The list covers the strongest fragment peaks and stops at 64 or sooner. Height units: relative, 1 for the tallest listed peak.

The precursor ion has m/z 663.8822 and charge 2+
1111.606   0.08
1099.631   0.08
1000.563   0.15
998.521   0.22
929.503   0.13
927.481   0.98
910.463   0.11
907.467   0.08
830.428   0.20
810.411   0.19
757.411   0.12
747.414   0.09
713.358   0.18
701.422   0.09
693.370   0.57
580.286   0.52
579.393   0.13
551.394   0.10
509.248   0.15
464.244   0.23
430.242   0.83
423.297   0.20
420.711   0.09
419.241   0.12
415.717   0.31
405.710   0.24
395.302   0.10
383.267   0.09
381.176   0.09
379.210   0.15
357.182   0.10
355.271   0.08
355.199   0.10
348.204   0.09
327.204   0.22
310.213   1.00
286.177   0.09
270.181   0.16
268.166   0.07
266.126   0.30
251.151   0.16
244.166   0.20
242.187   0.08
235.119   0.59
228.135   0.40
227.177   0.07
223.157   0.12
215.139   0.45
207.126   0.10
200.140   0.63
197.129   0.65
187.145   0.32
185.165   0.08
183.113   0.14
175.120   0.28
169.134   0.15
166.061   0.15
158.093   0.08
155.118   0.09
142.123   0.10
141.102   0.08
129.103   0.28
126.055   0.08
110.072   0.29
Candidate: NLVAEVSIKEPK [high]
Modified residues: none
Formula: C59H103N15O19
Precursor mass error: -4.2 ppm
Bond coverage: 4 of 11
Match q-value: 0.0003
Measured neutral mass: 1325.750 Da
Residues the ladder does not order: N1-L2, A4-V6, S7-E10, P11-K12
Matched peaks:
200.140  a2
228.135  b2
129.103  y1-H2O
327.204  b3
244.166  y2
1000.563  y9
355.199  y3-H2O
701.422  y6
1099.631  y10

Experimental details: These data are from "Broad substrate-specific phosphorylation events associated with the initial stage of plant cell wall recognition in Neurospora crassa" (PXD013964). The sample was sourced from Neurospora crassa. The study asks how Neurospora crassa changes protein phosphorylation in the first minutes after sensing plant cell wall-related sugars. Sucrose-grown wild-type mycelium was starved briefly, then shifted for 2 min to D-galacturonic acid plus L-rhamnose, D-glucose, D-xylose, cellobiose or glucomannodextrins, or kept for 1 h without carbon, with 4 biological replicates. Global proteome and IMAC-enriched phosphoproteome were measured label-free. Sample conditions: strain: FGSC 2489; genotype: wild type; medium: Vogel's salts, pre-grown on 2% sucrose; treatment: D-xylose; dose: 2 mM; time: 2 minute. The proteins were cleaved with trypsin. Analysis was carried out on Q Exactive.